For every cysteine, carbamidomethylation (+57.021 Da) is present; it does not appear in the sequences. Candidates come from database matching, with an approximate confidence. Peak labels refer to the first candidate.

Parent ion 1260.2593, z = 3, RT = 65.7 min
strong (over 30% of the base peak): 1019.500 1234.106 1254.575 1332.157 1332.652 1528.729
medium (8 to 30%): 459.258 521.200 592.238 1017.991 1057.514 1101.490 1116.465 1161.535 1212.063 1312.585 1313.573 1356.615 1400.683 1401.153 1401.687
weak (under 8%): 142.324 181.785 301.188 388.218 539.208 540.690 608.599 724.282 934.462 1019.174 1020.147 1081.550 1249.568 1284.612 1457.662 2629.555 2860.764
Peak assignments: 301.188 is y3; 388.218 is y4; 459.258 is y5; 1101.490 is y11; 1356.615 is y14; 1017.991 is y20++; 1234.106 is y24++; 1332.157 is y26++; 1400.683 is y27++; 539.208 is b6; 724.282 is b8; 1116.465 is b12; 1312.585 is b14; 1212.063 is b24++; 521.200 is b6-H2O; 592.238 is b7-H2O; 1254.575 is p-NH3+++; 1332.652 is y26++ isotope
What it could be:
* (-17.03)-QGEGPSANPSAHPVPTYAPARQPEPSAPTEGEEASGPK: 90%
Share of listed intensity explained: 62%
From protein: Paralemmin-3 (PALM3, A6NDB9)
Precursor neutral mass: 3777.756 Da
Stretches of unproven order: Q1-S6, A7-N8, P9-A11, P13-V14, P15-A18, P19-E24, P25-A27, P28-E33, G36-K38

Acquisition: The sample comes from Homo sapiens. Experimental condition: method: Q Exactive, LC-MS/MS. Fragmentation was done with HCD.